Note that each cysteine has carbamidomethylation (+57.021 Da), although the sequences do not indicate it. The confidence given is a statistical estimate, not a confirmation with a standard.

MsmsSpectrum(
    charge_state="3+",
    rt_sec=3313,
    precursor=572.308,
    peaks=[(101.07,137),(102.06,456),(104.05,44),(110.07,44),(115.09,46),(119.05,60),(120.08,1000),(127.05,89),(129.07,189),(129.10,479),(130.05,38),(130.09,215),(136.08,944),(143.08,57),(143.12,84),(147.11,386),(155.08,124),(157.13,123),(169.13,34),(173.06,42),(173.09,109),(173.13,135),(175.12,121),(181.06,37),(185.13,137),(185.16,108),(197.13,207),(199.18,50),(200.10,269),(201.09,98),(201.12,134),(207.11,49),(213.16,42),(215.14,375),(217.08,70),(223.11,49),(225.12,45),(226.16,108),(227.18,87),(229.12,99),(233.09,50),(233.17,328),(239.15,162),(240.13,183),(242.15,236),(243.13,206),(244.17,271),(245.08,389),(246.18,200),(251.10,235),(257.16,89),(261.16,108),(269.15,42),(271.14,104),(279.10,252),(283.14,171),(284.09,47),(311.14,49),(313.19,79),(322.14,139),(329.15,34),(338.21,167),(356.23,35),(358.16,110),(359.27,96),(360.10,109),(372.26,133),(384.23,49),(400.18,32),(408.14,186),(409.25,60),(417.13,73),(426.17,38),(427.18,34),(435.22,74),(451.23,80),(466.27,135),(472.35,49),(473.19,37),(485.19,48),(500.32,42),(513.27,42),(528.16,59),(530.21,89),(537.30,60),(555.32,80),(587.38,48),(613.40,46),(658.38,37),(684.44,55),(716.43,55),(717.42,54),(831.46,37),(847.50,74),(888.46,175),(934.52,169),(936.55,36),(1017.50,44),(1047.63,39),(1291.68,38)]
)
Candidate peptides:
1. IFYDELSYALQKPK, firm, 99%
Calculated monoisotopic mass: 1713.8978 Da; Intensity explained: 45%; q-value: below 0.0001; Protein: CarD-like/TRCF RNAP-interacting domain-containing protein (HMPREF9195_00426, A0AA87TFP3); Protein positions: 137-150; Measured neutral mass: 1713.902 Da
Fragment annotation:
immonium Q	101.07
immonium E	102.06
immonium F	120.08
y1-H2O	129.10
y1-NH3	130.09
immonium Y	136.08
y1	147.11
y2-H2O	226.16
a2	233.17
y4-NH3^2+	242.15
y2	244.17
b2	261.16
internal ALQ	313.19
internal SYA	322.14
internal DEL	358.16
y3	372.26
internal YDE	408.14
internal FYD	426.17
internal LSYA	435.22
y4	500.32
y5	613.40
y6	684.44
y7	847.50
y8	934.52
y9	1047.63
y11	1291.68

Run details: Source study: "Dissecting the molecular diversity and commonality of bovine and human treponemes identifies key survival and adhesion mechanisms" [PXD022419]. Proteolysis: trypsin. What were the spectra measured on? Q Exactive.